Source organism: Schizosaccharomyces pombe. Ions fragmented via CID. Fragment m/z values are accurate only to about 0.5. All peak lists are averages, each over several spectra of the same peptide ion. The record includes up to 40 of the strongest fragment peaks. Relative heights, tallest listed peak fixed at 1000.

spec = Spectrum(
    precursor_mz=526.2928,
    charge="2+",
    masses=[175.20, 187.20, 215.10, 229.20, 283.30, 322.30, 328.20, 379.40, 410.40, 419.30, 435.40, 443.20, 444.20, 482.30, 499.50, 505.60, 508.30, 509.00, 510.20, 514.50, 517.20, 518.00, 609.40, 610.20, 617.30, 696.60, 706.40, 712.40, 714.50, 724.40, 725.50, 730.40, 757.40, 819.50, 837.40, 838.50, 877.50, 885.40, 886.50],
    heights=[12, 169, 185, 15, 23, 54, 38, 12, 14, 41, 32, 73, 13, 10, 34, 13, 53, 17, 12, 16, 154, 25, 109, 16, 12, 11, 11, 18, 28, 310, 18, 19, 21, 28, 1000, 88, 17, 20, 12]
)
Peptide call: TLLDSSIFR
Certainty: 99%
Calculated mass: 1050.5710 Da
Share of listed intensity explained: 84%
Bond coverage: 5 of 8
Species: Schizosaccharomyces pombe
Peak assignments:
  187.20 a2
  215.10 b2
  322.30 y2
  328.20 b3
  419.30 y7++
  435.40 y3
  443.20 b4
  444.20 b4 iso1
  517.20 prec-H2O++
  609.40 y5
  724.40 y6
  725.50 y6 iso1
  819.50 y7-H2O
  837.40 y7
  838.50 y7 iso1